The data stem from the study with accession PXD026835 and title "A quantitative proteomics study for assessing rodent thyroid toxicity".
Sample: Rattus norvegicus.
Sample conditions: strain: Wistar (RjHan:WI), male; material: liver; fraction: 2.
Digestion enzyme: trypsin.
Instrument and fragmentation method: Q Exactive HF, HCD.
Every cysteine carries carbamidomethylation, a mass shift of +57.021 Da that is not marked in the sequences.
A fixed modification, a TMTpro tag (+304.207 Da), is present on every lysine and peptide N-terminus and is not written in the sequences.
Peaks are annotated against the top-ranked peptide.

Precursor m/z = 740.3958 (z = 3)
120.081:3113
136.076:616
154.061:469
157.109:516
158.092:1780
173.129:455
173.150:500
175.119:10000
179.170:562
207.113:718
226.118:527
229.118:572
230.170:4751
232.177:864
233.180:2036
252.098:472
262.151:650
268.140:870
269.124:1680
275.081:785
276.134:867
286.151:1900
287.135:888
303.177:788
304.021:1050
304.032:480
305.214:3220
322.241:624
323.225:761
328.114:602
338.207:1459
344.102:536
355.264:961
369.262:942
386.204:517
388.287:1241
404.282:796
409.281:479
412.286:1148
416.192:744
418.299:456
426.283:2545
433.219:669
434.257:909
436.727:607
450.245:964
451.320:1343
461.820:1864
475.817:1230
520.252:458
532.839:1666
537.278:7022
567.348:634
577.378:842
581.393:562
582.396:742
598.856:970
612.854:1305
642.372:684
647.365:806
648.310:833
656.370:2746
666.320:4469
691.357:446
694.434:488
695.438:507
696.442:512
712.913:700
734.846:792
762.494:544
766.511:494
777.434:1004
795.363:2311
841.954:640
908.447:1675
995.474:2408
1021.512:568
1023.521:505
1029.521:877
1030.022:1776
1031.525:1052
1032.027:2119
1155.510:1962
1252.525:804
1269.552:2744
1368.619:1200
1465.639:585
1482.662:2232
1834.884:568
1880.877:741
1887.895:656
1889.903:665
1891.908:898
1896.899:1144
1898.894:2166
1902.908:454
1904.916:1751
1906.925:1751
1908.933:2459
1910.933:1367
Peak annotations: y_1 = 175.119, y_2 = 303.177, y_3 = 450.245, y_4 = 537.278, y_5 = 666.320, y_6 = 795.363, y_7 = 908.447, y_8 = 995.474, y_9 = 1155.510, y_10 = 1269.552, y_11 = 1368.619, y_12 = 1482.662, b_1++ = 369.262, b_2++ = 426.283, b_3++ = 475.817, b_4++ = 532.839, b_5++ = 612.854, b_6++ = 656.370, b_7++ = 712.913, b_8++ = 777.434, b_9++ = 841.954, y_1-H2O = 157.109, y_1-NH3 = 158.092, y_2-NH3 = 286.151, y_3-NH3 = 433.219, y_4-NH3 = 520.252, y_5-H2O = 648.310, y_10-NH3 = 1252.525, y_12-NH3 = 1465.639, b_6-H2O++ = 647.365, internal-NC = 275.081, internal-FQ = 276.134, immonium F = 120.081, whole tag = 305.214
Peptide candidates:
* KNVNCSIEESFQR (0.99)
Modified residues: only the fixed ones; Formula: C82[13C]14H157N23[15N]4O30S; Error: -0.3 ppm; Cleavages seen: 12 of 12; From protein: Hydroxymethylglutaryl-CoA lyase, mitochondrial (Hmgcl, P97519); Observed mass: 2218.166 Da; Order not shown by the fragments: none